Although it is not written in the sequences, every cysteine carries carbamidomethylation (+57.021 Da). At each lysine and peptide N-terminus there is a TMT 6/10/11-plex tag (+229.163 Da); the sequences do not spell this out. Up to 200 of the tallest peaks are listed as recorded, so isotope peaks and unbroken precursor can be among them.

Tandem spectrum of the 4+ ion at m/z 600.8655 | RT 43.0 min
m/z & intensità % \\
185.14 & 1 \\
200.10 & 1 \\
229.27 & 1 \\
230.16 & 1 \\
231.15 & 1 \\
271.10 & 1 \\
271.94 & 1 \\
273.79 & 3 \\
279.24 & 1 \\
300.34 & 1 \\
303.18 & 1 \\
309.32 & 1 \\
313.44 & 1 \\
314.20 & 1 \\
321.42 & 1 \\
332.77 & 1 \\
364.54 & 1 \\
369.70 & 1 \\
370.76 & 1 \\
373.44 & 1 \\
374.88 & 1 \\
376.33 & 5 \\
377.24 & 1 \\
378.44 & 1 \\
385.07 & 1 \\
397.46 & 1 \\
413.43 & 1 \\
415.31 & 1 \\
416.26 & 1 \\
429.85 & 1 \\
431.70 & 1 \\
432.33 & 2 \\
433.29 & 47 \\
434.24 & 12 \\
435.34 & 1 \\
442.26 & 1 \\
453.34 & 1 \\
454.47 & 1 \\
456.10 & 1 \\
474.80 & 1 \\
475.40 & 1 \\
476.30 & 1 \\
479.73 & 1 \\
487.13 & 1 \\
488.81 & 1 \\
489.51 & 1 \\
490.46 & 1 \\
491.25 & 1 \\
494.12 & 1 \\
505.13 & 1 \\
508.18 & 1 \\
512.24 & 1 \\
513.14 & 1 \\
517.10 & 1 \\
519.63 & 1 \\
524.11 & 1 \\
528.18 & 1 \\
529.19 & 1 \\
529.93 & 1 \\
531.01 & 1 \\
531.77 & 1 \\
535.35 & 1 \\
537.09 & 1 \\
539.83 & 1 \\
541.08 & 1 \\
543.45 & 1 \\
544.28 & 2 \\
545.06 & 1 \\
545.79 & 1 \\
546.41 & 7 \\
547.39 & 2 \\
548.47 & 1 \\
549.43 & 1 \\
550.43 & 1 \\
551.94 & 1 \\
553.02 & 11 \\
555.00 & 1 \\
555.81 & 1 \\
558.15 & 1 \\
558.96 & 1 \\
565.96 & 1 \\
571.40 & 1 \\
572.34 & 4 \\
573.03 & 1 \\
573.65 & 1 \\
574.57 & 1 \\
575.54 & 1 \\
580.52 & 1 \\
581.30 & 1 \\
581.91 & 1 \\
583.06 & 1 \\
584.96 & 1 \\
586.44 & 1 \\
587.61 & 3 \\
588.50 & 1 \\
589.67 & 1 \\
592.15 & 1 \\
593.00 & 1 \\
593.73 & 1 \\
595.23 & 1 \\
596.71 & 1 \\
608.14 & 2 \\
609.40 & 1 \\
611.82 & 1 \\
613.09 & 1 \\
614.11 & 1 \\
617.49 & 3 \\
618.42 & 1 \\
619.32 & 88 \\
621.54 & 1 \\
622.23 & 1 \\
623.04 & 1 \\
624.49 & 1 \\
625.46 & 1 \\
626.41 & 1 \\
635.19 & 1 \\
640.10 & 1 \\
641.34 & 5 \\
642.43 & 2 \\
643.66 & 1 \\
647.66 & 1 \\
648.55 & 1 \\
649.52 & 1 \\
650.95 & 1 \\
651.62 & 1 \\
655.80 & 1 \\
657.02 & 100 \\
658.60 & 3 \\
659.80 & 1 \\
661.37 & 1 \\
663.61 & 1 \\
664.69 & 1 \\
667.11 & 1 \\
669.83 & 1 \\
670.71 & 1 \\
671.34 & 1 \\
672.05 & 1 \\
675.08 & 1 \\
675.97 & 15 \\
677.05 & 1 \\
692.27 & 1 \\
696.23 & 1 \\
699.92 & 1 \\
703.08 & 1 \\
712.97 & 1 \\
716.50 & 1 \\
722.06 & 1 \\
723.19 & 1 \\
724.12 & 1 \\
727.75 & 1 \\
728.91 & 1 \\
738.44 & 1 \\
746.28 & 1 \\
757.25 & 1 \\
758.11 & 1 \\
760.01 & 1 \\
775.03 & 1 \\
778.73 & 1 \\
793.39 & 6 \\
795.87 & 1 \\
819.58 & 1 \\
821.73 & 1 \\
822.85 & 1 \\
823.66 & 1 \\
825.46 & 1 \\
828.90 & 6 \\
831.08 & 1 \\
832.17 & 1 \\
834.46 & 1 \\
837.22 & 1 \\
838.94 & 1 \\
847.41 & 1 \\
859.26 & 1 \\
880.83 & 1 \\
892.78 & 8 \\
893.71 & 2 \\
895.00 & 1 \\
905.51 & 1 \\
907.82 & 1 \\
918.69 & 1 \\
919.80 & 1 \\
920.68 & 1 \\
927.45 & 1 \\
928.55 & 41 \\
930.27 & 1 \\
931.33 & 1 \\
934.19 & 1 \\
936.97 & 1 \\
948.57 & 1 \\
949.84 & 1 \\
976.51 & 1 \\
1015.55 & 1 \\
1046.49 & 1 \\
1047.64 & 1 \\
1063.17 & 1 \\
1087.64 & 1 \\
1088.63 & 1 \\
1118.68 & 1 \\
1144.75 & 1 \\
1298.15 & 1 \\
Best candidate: VAAGLPPILVHTDAAQALGK
How sure: probable
Modified residues: only the fixed ones
Chemical formula: C104[13C]8H188N26[15N]2O29
Theoretical neutral mass: 2399.4306 Da
Precursor mass error: +1.0 ppm
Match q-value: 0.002
Protein: Selenocysteine lyase (SCLY, Q96I15)
Protein positions: 221-240
Species: Homo sapiens
Neutral mass: 2399.433 Da
Fragment matches: y3++ = 273.79, y1 = 376.33, y1 iso1 = 377.24, y2 = 433.29, y2 iso1 = 434.24, y3 = 546.41, y3 iso1 = 547.39, y15+++ = 587.61, y4 = 617.49, y4 iso1 = 618.42, y16-H2O+++ or b17+++ = 619.32, b5 = 641.34, b5 iso1 = 642.43, b14++ = 793.39, b15++ = 828.90, b16++ = 892.78

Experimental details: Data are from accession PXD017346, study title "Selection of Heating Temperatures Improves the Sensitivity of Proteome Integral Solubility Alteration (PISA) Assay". The sample was taken from Homo sapiens. The study evaluates how the choice of heating temperatures affects the sensitivity of the proteome integral solubility alteration (PISA) thermal shift assay. Human cell line lysate was treated with a ligand (here 10 mM NAD) or control, heated at selected temperatures (52 and 54 °C), and the soluble fractions were compared by TMT-based quantitative proteomics. The peptides result from digestion with trypsin. These are CID spectra acquired on Orbitrap Fusion. Fragment masses are of low resolution, good to about 0.5 m/z.